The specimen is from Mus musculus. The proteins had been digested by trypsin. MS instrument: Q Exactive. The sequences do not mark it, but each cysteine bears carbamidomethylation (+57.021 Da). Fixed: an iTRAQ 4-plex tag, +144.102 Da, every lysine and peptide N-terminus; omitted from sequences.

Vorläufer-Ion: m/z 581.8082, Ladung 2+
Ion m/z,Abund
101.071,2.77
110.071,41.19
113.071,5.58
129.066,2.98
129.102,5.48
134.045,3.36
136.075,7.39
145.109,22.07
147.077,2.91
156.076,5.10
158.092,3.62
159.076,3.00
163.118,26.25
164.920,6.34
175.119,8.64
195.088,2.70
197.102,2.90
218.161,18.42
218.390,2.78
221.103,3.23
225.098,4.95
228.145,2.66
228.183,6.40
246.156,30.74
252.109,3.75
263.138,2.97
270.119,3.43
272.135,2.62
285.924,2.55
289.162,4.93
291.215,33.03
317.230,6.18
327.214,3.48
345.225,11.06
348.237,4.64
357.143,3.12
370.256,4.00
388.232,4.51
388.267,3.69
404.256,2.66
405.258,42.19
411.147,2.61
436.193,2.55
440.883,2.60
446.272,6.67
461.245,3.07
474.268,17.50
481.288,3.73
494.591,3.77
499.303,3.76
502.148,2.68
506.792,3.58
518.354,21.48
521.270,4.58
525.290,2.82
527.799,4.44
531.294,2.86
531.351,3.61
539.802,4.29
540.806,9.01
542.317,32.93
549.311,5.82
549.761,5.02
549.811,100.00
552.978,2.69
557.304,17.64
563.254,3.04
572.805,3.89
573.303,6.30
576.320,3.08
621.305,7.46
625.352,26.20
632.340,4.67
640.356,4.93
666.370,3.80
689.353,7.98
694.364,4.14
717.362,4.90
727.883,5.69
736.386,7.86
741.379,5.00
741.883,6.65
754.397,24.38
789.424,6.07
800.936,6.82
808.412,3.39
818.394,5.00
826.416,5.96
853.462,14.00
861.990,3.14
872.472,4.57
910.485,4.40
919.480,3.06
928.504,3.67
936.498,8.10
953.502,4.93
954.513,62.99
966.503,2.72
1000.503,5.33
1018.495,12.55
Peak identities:
* 291.215 = y1 +K
* 405.258 = y2 +N
* 542.317 = y3 +H
* 689.353 = y4 +M[Oxidation]
* 818.394 = y5 +E
* 246.156 = b1 +T
* 345.225 = b2 +V
* 474.268 = b3 +E
* 621.305 = b4 +M[Oxidation]
* 388.232 = y2-NH3
* 525.290 = y3-NH3
* 625.352 = y4-CH4SO
* 754.397 = y5-CH4SO
* 853.462 = y6-CH4SO
* 327.214 = b2-H2O
* 557.304 = b4-CH4SO
* 694.364 = b5-CH4SO
* 808.412 = b6-CH4SO
* 218.161 = a1
* 317.230 = a2
* 446.272 = a3
* 549.811 = precursor-CH4SO 2+
* 572.805 = precursor-H2O 2+
* 573.303 = precursor-NH3 2+
* 110.071 = immonium H
* 145.109 = tag ion
Sequences that fit:
1) TVEM[Oxidation]HNK	99%
Mods: oxidation on M4; Elemental formula: C43[13C]6H83N13[15N]2O15S; Calculated monoisotopic mass: 1161.6056 Da; Precursor error: -3.2 ppm; Matched intensity: 54%; Backbone bonds with an ion: 6 of 6; Organism: Mus musculus